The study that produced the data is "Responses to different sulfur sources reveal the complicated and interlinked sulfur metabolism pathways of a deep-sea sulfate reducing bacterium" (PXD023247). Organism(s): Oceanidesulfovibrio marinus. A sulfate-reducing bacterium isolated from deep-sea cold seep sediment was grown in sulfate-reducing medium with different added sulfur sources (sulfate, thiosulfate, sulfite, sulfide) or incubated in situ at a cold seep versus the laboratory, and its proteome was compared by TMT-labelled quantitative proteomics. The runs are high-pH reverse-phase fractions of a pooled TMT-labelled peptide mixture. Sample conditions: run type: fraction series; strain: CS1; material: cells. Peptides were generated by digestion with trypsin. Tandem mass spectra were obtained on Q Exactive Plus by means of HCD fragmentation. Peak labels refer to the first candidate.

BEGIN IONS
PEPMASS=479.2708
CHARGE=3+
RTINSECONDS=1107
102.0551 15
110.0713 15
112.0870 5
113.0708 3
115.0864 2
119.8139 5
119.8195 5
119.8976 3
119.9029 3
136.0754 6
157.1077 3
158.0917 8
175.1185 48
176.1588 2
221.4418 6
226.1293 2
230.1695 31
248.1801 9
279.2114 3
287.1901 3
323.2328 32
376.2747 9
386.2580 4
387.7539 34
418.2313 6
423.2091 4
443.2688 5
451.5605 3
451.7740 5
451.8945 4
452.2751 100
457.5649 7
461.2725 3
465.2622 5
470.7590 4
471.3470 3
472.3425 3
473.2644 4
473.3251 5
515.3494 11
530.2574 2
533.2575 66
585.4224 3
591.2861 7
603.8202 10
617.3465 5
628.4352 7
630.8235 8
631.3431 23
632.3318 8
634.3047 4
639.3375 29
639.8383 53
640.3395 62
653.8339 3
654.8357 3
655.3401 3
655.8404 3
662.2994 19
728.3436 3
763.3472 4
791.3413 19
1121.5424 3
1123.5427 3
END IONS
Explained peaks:
ion	m/z
y_1 +R	175.1185
y_3^2 +LK(tmt)	323.2328
y_4^2 +E	387.7539
y_5^2 +E	452.2751
b_1 +(tmt)-G	287.1901
b_2 +M	418.2313
b_3 +D	533.2575
b_4 +E	662.2994
b_5 +E	791.3413
b_7^2 +LK(tmt)	631.3431
y_1-18	157.1077
y_1-17	158.0917
y_2-17	515.3494
y_3-17	628.4352
y_5-18^2	443.2688
a_4	634.3047
a_5	763.3472
precursor-18^3	473.2644
internal-LK(tmt)	471.3470
imm(E)	102.0551
imm(R-17)	112.0870
cleaved tag	230.1695
Candidates:
1. (tmt)-GMDEELK(tmt)R: confident
Modified residues: a TMT 6/10/11-plex tag on the N-terminus and a TMT 6/10/11-plex tag on K7
Elemental formula: C55[13C]8H108N14[15N]2O19S
Precursor mass error: -0.1 ppm
Protein's organism: Oceanidesulfovibrio marinus
Order taken from the database: L6-K7